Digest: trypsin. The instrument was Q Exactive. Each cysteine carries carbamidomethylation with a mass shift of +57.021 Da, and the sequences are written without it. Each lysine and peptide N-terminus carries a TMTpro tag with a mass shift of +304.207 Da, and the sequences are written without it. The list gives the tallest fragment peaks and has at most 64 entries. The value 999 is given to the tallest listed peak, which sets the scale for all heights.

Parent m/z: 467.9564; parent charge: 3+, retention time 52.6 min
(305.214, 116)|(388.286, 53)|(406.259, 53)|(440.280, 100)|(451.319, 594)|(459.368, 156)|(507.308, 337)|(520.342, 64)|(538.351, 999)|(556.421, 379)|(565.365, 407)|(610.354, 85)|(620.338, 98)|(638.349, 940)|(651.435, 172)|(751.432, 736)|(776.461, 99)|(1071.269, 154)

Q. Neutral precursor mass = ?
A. Neutral mass = 3 × (m/z − 1.00728) = 1400.847 Da.

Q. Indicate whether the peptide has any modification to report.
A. Modifications to report: none.

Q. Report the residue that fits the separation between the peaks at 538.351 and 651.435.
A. It works out to 113.084, which fits leucine or isoleucine (L/I) (residue mass 113.084).

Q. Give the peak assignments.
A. 451.32 y1 +K, 538.35 y2 +S, 651.44 y3 +L, 406.26 b1 +T, 507.31 b2 +T, 638.35 b3 +M, 751.43 b4 +L, 520.34 y2-H2O, 620.34 b3-H2O, 610.35 a3, 305.21 intact tag

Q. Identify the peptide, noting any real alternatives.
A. TTMLLSK
Certainty: 90%
Runners-up: none in contention

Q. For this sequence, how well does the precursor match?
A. The calculated m/z comes out at 467.9592, for an error of -6.0 ppm.